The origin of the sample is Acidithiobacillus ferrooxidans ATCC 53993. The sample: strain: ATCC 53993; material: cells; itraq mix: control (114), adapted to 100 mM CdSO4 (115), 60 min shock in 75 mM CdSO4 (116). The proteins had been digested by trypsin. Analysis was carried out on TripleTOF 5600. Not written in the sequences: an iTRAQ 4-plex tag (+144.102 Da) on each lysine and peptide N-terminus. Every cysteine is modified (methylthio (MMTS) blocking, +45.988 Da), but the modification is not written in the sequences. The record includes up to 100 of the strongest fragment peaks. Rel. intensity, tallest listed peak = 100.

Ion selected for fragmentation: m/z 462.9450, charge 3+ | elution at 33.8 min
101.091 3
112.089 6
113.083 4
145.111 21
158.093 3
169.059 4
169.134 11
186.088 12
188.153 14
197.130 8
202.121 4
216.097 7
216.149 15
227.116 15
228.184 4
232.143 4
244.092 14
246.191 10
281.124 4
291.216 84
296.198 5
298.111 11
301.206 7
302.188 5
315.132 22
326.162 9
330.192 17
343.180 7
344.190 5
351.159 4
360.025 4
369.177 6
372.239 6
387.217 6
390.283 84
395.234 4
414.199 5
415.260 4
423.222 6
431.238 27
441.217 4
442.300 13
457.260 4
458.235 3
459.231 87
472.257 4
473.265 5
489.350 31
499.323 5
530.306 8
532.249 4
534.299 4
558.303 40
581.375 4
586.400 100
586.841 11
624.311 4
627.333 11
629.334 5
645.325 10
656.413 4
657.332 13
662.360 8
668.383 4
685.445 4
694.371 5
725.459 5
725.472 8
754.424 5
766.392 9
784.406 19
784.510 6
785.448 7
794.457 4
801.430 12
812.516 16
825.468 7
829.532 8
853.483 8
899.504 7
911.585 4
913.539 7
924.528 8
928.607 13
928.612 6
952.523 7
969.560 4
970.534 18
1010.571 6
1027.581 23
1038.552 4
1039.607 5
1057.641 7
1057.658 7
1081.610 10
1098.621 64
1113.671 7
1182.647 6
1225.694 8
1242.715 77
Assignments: y1+ +K (291.216); y2+ +V (390.283); y3+ +V (489.350); y4+ +P (586.400); y6+ +SR (829.532); y7+ +V (928.607); y8+ +E (1057.641); b1+ +A (216.149); b2+ +N (330.192); b3+ +E (459.231); b4+ +V (558.303); b5+ +S (645.325); b6+ +R (801.430); y5-NH3+ (725.472); y6-NH3+ (812.516); y7-NH3+ (911.585); b3-H2O+ (441.217); b5-H2O+ (627.333); b6-NH3+ (784.406); a1+ (188.153); a3+ (431.238); a4+ (530.306); int PV-CO (169.134); int PV (197.130); int NE-CO (216.097); int NE (244.092); int PVV (296.198)
Assignment: ANEVSRPVVK
Posterior probability: 0.99
Chemical formula: C55[13C]6H107N17[15N]2O17
Share of listed intensity explained: 51%
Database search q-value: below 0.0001
Order not shown by the fragments: none